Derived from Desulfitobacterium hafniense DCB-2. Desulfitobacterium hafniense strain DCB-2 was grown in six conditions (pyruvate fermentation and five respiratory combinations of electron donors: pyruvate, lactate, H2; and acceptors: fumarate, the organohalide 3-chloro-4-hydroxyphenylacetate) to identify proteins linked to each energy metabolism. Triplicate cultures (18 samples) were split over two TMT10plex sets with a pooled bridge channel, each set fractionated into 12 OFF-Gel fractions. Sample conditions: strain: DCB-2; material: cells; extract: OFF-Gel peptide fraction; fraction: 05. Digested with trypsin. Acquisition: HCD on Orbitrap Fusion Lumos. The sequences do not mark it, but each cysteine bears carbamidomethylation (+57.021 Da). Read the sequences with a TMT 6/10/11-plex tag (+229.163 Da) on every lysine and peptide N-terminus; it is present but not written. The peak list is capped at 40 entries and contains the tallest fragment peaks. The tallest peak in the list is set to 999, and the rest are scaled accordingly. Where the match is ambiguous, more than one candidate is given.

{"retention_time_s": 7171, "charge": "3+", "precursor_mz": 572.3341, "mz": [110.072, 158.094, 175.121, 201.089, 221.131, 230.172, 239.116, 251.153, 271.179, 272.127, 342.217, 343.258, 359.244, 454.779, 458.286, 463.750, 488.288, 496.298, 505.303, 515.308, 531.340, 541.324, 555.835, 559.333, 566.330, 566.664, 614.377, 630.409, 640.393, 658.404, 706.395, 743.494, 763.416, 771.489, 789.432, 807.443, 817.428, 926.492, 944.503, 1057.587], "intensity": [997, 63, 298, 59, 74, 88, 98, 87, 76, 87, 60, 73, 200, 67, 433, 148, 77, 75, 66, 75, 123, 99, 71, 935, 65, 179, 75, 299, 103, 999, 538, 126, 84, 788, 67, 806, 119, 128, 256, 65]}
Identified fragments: {"imm(H)": 110.072, "y1-NH3": 158.094, "y1": 175.121, "int(AE)": 201.089, "cleaved tag": 230.172, "int(HT)": 239.116, "int(LH)": 251.153, "y2-NH3": 271.179, "int(AEA)": 272.127, "y3-NH3": 342.217, "b1": 343.258, "y3": 359.244, "b6++": 454.779, "b2": 458.286, "y8-H2O++": 463.750, "y4": 488.288, "b7-H2O++": 496.298, "b7++": 505.303, "a3": 531.340, "b3-H2O": 541.324, "b3": 559.333, "prec-H2O+++": 566.330, "a4": 630.409, "b4-H2O": 640.393, "b4": 658.404, "y6": 706.395, "a5": 743.494, "b5": 771.489, "y7-H2O": 789.432, "y7": 807.443, "y8-H2O": 926.492, "y8": 944.503, "y9": 1057.587}
Sequence: LDTVLHTFAEAIR, 0.95
Monoisotopic mass: 1713.9617 Da
From protein: Methionine--tRNA ligase (metG, B8FY31)
Species: Desulfitobacterium hafniense
Observed mass: 1713.980 Da
Order not shown by the fragments: F8-A9, A11-I12